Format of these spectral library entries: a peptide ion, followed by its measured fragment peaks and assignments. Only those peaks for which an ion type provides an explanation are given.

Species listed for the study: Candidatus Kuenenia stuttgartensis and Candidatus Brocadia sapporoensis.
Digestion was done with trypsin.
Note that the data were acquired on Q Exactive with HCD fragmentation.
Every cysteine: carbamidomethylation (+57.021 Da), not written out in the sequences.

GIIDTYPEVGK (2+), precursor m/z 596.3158
129.102	16	y1-H2O
130.086	7	y1-NH3
136.075	19	Y immonium
143.118	100	a2
147.113	12	y1
171.112	26	b2
186.123	4	y2-H2O
199.071	2	internal-DT-H2O
199.107	8	internal-PE-CO
201.123	12	internal-ID-CO
204.134	21	y2
217.081	7	internal-DT
227.102	37	internal-PE
229.118	14	internal-ID
237.123	5	internal-TY-CO
247.107	3	internal-TY-H2O
261.123	2	internal-YP
265.117	3	internal-TY
284.196	2	b3
285.191	3	y3-H2O
303.202	35	y3
312.154	6	internal-IDT-H2O
326.170	30	internal-PEV
330.165	6	internal-IDT
362.134	8	internal-DTY-H2O
380.144	3	internal-DTY
383.192	6	internal-PEVG
390.165	6	internal-YPE
414.234	2	y4-H2O
432.244	5	y4
489.233	4	internal-YPEV
511.287	5	y5-H2O
529.297	85	y5
692.360	14	y6
793.407	17	y7
890.422	8	y8-H2O
908.434	25	y8
1021.518	7	y9
Chance of being right: 99%